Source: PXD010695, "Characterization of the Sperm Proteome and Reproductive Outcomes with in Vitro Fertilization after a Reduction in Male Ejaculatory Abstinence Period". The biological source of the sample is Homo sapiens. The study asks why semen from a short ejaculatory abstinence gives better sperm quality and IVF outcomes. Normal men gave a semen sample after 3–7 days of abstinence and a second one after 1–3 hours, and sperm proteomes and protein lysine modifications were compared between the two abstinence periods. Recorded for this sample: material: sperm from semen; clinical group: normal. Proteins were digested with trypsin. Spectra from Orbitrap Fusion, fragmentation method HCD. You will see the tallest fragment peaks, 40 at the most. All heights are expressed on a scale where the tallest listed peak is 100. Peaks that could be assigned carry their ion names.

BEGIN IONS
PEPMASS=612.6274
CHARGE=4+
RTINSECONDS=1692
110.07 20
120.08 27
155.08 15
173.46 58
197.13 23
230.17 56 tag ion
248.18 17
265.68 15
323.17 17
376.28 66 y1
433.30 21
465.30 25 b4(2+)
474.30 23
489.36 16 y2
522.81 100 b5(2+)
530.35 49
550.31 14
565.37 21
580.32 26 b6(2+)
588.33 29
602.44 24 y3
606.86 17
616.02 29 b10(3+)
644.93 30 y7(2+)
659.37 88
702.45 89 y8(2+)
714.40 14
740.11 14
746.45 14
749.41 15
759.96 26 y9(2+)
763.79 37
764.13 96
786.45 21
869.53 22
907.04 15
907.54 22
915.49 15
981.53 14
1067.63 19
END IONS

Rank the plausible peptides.
(tmt)-LNK(tmt)DN(deam)DTLK(tmt)DLLK(tmt) (prob. 0.98)

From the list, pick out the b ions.
b4, b5, b6 and b10.